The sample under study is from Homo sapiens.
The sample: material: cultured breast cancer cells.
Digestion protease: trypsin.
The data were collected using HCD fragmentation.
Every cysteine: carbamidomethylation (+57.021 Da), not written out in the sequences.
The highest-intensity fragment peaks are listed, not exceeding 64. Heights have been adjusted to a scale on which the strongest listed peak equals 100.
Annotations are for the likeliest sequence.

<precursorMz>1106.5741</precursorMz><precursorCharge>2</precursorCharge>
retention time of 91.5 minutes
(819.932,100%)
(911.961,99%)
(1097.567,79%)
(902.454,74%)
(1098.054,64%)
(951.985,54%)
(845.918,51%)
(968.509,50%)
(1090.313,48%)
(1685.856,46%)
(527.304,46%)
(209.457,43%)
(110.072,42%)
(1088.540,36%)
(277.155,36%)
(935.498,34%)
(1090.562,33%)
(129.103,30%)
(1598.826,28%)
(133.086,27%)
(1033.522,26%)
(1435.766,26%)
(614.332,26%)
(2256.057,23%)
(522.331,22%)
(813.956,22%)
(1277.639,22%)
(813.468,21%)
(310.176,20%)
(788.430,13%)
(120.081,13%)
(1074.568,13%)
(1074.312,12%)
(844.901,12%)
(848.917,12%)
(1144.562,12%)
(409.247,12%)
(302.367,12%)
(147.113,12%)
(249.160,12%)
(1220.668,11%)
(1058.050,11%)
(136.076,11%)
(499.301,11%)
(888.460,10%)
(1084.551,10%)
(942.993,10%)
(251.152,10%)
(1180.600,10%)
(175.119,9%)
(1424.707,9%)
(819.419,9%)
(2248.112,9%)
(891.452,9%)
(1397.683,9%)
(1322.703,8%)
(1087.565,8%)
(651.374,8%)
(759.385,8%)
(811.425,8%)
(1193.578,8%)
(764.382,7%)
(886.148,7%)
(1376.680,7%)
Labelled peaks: Imm-H = 110.07; Imm-F = 120.08; y1-H2O+ = 129.10; Imm-Y = 136.08; y1+ = 147.11; a2+ = 249.16; int(IH) = 251.15; b2+ = 277.16; y2+ = 310.18; y3+ = 409.25; a4+ = 499.30; y4+ = 522.33; b4+ = 527.30; b5+ = 614.33; y5+ = 651.37; b6-H2O+ = 759.39; y6+ = 788.43; b14++ = 845.92; b15++ = 902.45; y15++ = 911.96; y7+ = 935.50; b16-H2O++ = 942.99; b16++ = 951.99; y16++ = 968.51; b17++ = 1033.52; prec-H2O++ = 1097.57; prec-NH3++ = 1098.05; y10+ = 1220.67; b11+ = 1277.64; b12+ = 1424.71; y12+ = 1435.77; y13+ = 1598.83; y14+ = 1685.86
Top hit: IYIHSYNTATIFHELVYK - 99%
Modified residues: none | Formula: C106H154N24O28 | Precursor error: -1.3 ppm | Share of listed intensity explained: 64% | Source protein: Serine/threonine-protein kinase TBK1 (TBK1, Q9UHD2) | Position in protein: 324-341 | Species: Homo sapiens | Measured neutral mass: 2211.134 Da | Residues whose order the peaks leave open: I1-Y2, N7-T8, A9-I11